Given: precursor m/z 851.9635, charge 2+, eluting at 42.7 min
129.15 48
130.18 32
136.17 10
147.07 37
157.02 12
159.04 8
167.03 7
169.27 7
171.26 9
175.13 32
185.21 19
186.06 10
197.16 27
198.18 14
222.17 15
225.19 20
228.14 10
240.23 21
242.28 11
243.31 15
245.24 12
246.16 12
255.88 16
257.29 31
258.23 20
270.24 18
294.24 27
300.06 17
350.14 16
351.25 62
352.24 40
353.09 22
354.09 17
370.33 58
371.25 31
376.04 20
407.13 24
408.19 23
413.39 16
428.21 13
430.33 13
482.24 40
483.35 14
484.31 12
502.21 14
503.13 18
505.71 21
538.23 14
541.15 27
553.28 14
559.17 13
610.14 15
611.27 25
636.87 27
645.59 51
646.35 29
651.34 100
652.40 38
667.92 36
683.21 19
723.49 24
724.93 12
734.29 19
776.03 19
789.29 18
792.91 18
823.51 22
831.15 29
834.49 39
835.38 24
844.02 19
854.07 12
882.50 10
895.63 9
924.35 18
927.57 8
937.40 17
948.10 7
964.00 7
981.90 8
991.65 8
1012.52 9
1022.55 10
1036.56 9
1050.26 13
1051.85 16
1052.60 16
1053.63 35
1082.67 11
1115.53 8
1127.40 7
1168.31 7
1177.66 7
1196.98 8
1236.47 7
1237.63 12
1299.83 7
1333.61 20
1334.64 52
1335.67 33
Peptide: KKLPSVQVGDPFMEK
Posterior probability: 99%
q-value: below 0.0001
Protein: Phosphoribosylformylglycinamidine synthase subunit PurL (purL, I7GEW9)
Annotation: 129.15 y1-H2O, 147.07 y1, 240.23 b2-NH3, 257.29 b2, 370.33 b3, 407.13 y3, 651.34 y5, 652.40 y5 iso1, 823.51 y7, 1052.60 b10, 1236.47 y11, 1333.61 y12

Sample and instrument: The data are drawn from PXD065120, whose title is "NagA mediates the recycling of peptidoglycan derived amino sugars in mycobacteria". Source organism: Mycolicibacterium smegmatis. The sample was digested using trypsin. Source instrument: Orbitrap Fusion. Fragment tolerance: 0.5 m/z.